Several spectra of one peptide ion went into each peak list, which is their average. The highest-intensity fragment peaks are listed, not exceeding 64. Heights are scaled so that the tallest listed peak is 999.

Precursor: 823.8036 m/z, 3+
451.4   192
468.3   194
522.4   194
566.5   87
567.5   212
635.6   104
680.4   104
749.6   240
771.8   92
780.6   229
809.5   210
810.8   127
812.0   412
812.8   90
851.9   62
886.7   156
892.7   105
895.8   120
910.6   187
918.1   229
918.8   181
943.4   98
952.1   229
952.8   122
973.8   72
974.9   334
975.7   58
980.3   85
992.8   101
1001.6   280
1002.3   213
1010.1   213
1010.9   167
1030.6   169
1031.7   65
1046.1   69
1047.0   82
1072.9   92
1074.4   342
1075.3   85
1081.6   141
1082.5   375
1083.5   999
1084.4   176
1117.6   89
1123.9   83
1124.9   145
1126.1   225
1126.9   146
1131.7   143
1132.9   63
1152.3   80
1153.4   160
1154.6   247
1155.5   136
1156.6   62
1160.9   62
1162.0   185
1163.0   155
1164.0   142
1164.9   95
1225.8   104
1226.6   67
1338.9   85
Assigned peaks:
- 451.4: y1
- 468.3: b1
- 522.4: y2
- 566.5: y8 2+
- 567.5: b2
- 635.6: y3
- 680.4: b3
- 749.6: y4
- 780.6: y12 2+
- 809.5: b4
- 851.9: b13-H2O 2+
- 886.7: y5 or y14-H2O 2+
- 895.8: y14 2+
- 910.6: b5
- 918.1: b14 2+
- 952.1: y15 2+
- 973.8: y6
- 974.9: b15 2+
- 1010.1: b16 2+
- 1030.6: y7
- 1031.7: y7 13C
- 1131.7: y8
- 1225.8: b8
- 1226.6: b8 13C
- 1338.9: b9
Shortlist:
- [+304.2054]-YVLETPFALTGSHNLAK[+304.2054] (99%)
Modifications: an iTRAQ 8-plex tag on the N-terminus and an iTRAQ 8-plex tag on K17
Elemental formula: C100[13C]14H181N27[15N]2O31
Calculated mass: 2468.3889 Da
Bonds covered: 13 of 16
Protein: PsbP domain-containing protein 6, chloroplastic (PPD6, Q9LXX5)
Protein positions: 210-226
Taxon: Arabidopsis thaliana

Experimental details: Source organism: Arabidopsis thaliana. Tandem mass spectra were obtained by CID. Expect fragment mass errors of up to 0.5 m/z.